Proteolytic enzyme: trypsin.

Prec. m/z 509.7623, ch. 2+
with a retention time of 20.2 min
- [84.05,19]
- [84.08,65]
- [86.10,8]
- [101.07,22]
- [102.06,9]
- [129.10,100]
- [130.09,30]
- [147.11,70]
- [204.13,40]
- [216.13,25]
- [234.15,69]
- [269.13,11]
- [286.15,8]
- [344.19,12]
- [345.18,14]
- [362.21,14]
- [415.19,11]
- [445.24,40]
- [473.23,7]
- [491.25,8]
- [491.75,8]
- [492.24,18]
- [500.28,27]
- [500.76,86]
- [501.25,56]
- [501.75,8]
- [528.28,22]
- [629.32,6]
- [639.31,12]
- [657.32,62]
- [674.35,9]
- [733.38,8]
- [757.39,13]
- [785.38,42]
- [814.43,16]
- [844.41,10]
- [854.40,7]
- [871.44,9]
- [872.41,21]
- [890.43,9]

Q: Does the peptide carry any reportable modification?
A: No modifications to list.

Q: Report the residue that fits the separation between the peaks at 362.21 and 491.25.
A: The spacing of 129.04 matches glutamate (E), whose residue mass is 129.04.

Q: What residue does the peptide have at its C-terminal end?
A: K = lysine.

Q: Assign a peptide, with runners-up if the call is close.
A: {"EREIEQSK": "99%"}

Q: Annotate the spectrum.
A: 147.11 y1, 234.15 y2, 362.21 y3, 491.25 y4, 733.38 y6, 445.24 y7 2+, 286.15 b2, 415.19 b3, 528.28 b4, 657.32 b5, 785.38 b6, 872.41 b7, 129.10 y1-H2O, 130.09 y1-NH3, 216.13 y2-H2O, 344.19 y3-H2O, 345.18 y3-NH3, 473.23 y4-H2O, 269.13 b2-NH3, 639.31 b5-H2O, 854.40 b7-H2O, 102.06 a1, 629.32 a5, 757.39 a6, 844.41 a7, 500.76 prec-H2O 2+, 501.25 prec-NH3 2+, 84.05 imm. E-H2O, 84.08 imm. K-NH3, 86.10 imm. L/I, 101.07 imm. Q

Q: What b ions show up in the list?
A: b2, b3, b4, b5, b6 and b7.

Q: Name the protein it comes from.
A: Large ribosomal subunit protein uL29 (rpmC, P66172), residues 59 to 66.

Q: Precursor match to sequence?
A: The calculated value is m/z 509.7618, and the resulting error is +0.9 ppm.

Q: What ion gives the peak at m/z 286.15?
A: The m/z 286.15 peak is b2, meaning the first 2 residues (ER), charge 1+.